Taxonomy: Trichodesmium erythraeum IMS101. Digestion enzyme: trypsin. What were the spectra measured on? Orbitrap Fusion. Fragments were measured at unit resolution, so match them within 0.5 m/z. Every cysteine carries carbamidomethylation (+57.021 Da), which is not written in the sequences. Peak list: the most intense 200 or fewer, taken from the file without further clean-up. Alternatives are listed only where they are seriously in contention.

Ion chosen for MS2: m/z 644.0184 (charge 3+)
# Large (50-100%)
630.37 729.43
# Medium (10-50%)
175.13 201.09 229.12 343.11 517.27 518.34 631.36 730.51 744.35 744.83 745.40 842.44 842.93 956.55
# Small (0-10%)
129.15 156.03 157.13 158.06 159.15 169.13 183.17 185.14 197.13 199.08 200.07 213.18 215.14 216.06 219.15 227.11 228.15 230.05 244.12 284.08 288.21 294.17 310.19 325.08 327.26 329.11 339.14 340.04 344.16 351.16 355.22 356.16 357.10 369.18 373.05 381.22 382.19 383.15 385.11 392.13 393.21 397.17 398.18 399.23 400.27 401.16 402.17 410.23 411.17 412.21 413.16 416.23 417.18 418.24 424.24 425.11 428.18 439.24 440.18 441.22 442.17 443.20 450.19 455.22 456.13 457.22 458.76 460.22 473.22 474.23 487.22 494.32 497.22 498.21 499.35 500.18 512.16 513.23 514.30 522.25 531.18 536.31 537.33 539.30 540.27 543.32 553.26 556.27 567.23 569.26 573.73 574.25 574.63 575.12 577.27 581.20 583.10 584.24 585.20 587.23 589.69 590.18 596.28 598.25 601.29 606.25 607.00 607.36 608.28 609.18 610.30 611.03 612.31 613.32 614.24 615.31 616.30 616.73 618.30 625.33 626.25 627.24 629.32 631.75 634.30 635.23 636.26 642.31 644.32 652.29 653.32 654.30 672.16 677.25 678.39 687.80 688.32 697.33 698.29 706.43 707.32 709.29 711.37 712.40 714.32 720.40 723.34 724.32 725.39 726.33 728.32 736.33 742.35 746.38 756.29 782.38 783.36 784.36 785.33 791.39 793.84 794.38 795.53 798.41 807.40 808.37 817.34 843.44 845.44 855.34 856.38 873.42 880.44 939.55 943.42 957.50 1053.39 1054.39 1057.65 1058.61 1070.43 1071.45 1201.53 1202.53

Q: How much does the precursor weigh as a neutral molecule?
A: In daltons, 1929.033, from (m/z − 1.00728) × 3.

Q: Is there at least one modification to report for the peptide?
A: Negative.

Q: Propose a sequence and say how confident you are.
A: VENLQSAMTNLVLTQIR (near certain, 99%)

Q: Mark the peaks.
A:
y1: 175.13
y2: 288.21
y3: 416.23
y4: 517.27
y5: 630.37
y6: 729.43
y7: 842.44
y8: 956.55
y9: 1057.65
y14^2: 794.38
b2: 229.12
b3: 343.11
b5: 584.24
b7: 742.35
b8: 873.42
b11: 1201.53
y5-H2O: 612.31
a2: 201.09
a4 or b8-H2O^2: 428.18
y15-NH3^2 or y15-H2O^2: 842.93
y4 M+1: 518.34
b5 M+1: 585.20
y5 M+1: 631.36
y6 M+1: 730.51
y8 M+1: 957.50
y9 M+1: 1058.61
b11 M+1: 1202.53

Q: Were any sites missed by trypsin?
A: It has none.

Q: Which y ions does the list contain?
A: y1, y2, y3, y4, y5, y6, y7, y8, y9 and y14.